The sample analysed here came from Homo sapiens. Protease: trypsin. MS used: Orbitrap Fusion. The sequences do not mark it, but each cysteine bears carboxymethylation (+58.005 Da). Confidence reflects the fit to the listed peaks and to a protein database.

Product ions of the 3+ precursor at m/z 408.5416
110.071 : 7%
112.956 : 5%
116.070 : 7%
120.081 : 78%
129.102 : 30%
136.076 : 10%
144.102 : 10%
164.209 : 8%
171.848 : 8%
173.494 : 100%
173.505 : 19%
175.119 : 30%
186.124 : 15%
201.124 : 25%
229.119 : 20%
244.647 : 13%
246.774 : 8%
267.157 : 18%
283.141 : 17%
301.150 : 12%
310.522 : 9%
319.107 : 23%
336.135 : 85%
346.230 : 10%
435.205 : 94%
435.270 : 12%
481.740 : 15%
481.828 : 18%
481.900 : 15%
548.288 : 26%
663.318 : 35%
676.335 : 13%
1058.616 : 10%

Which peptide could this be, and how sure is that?
GKDLFDLVCR
Reliability: confident, 99%

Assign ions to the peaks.
120.081 is immonium F; 175.119 is y1; 186.124 is b2; 201.124 is internal DL-CO; 229.119 is internal DL; 283.141 is b3-H2O; 301.150 is b3; 319.107 is y2-NH3; 336.135 is y2; 435.205 is y3; 548.288 is y4; 663.318 is y5; 676.335 is b6

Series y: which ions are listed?
y1, y2, y3, y4 and y5.